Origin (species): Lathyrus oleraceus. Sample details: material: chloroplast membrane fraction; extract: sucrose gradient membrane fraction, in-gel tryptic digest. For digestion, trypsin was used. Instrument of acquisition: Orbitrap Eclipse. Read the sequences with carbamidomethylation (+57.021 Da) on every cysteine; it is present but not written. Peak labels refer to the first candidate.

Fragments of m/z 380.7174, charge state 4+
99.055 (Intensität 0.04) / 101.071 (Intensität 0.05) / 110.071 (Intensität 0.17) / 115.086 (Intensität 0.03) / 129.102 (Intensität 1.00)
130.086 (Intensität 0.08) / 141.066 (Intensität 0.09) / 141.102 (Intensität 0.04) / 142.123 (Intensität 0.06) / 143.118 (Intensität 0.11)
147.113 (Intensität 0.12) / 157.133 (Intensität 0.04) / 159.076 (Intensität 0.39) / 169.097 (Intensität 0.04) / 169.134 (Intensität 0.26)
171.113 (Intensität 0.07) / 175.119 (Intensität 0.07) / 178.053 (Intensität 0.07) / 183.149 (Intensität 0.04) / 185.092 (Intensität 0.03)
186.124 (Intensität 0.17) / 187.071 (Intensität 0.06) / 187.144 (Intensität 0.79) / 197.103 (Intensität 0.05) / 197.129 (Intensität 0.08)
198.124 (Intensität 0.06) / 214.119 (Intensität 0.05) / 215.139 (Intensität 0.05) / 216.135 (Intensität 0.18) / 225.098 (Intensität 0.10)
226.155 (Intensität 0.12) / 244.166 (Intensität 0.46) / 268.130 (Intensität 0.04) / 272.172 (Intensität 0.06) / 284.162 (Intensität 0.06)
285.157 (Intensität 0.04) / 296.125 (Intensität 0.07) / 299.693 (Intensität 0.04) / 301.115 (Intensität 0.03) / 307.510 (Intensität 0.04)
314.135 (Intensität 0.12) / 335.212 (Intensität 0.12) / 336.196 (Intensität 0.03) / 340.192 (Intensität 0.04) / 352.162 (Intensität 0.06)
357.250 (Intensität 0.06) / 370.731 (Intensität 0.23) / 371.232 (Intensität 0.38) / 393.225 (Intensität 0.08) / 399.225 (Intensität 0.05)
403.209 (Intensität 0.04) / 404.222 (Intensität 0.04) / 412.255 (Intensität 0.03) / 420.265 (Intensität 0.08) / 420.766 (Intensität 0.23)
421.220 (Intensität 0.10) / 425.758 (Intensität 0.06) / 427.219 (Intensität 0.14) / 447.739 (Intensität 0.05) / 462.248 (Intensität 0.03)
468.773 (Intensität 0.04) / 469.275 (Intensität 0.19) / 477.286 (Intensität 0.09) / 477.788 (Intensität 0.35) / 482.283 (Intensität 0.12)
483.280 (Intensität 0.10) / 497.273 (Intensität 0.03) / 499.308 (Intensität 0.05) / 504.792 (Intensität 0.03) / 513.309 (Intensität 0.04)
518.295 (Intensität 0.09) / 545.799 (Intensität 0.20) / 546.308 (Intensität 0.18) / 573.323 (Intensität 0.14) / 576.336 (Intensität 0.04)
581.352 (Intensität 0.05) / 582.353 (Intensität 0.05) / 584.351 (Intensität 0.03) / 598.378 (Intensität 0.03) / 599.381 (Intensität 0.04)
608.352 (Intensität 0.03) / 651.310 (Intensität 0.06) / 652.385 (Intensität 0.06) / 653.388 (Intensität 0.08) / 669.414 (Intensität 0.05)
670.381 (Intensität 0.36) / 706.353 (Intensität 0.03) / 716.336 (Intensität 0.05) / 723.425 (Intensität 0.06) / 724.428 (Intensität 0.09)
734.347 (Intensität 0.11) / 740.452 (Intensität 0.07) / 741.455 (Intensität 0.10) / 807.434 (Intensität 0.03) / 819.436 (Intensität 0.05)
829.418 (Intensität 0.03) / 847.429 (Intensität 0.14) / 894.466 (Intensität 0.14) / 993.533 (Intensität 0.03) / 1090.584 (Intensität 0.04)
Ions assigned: y1 at 147.113; y2 at 244.166; y3 at 357.250; y5 at 573.323; y6 at 670.381; y7 at 807.434; y7^2+ at 404.222; y8 at 894.466; y8^2+ at 447.739; y9 at 993.533; y9^2+ at 497.273; y10 at 1090.584; y10^2+ at 545.799; b2 at 215.139; b8^3+ at 284.162; y1-18 at 129.102; y1-17 at 130.086; y2-18 at 226.155; b2-18 at 197.129; b4-18 at 412.255; a2 at 187.144; int PSE-18 at 296.125; int PSE at 314.135; int PVSH at 421.220; int PSEL at 427.219; immonium H at 110.071
Best candidate: TISKPVSHPSELPK
How sure: confident, 99%
Precursor mass error: -0.1 ppm
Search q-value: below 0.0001
Protein: Glutamine synthetase (KIW84_014983, A0A9D5BP31)
Residues: 97-110
Protein's organism: Pisum sativum
Probably co-isolated: DANVAAVARPR [z=3] - y1 at 175.119; b2 at 187.071; y2 at 272.172; b3 at 301.115; y4 at 499.308; y5 at 598.378; y6 at 669.414; y7 at 740.452